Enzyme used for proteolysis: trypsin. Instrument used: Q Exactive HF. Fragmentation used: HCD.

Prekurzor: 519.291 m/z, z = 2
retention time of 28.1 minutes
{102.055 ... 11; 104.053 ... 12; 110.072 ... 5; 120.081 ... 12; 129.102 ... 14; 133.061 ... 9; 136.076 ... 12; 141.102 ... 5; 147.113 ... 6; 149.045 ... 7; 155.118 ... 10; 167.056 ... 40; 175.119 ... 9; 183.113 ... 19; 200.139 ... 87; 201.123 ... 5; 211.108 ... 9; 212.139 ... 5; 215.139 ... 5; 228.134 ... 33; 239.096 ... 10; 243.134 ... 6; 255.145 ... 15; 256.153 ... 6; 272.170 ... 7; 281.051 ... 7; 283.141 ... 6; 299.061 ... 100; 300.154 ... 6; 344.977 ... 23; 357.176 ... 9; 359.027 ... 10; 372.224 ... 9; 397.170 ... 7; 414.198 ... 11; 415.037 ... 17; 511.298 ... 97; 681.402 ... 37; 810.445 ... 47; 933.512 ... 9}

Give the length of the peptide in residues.
10 amino acid residues.

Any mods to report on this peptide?
No, there is none to report.

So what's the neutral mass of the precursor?
In daltons, 1036.567, from (m/z − 1.00728) × 2.

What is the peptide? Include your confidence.
NLEGIPAAPR
Match confidence: 99%
Next best: n/a

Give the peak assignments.
* 511.30 = y(5)
* 200.14 = a(2)
* 810.45 = y(8)
* 681.40 = y(7)
* 228.13 = b(2)
* 255.15 = y(2)-NH3
* 414.20 = b(4)
* 102.06 = imm E
* 211.11 = b(2)-NH3
* 357.18 = b(3)
* 175.12 = y(1)
* 272.17 = y(2)
* 397.17 = b(4)-NH3
* 300.15 = internal LEG
* 243.13 = internal LE
* 256.15 = y(5)(2+)
* 215.14 = internal LE-CO